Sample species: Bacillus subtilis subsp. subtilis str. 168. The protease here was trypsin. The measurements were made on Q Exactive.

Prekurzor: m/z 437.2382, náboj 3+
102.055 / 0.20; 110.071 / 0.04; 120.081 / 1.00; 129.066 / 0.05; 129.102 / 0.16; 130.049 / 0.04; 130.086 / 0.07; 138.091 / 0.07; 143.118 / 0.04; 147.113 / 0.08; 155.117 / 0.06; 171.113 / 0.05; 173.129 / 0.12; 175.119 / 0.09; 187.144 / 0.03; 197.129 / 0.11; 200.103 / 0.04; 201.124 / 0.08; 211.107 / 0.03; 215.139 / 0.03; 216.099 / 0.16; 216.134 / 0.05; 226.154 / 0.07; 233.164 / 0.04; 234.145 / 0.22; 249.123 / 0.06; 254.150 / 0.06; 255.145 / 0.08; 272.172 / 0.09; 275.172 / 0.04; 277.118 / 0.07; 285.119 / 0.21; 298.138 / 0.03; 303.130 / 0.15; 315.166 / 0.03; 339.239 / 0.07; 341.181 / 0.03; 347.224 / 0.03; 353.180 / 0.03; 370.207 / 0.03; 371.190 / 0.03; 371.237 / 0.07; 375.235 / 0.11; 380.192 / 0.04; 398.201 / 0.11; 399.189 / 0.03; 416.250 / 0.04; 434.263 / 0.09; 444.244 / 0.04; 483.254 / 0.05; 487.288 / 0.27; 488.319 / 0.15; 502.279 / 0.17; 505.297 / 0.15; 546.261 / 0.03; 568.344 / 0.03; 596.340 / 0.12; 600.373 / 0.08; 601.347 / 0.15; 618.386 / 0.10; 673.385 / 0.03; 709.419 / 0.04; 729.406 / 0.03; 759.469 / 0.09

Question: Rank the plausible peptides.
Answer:
1) TNSLFELASLSK - 0.99

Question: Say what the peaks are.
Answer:
120.08	F immonium
487.29	y5-18
234.15	y2
285.12	b3-18
102.06	E immonium
216.10	b2
129.10	y1-18
505.30	y5
303.13	b3
173.13	internal SL-28
398.20	b4-18
618.39	y6
434.26	y4
600.37	y6-18
201.12	internal SL
147.11	y1
130.09	y1-17
277.12	internal FE
249.12	internal FE-28
216.13	y2-18
416.25	y4-18
315.17	internal NSL
546.26	b5-17
347.22	y3
399.19	b4-17

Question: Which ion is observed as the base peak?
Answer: m/z 120.081 = F immonium; the immonium ion of phenylalanine.

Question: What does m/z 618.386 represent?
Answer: mz=618.386; ion=y6; description=the last 6 residues (LASLSK), charge 1+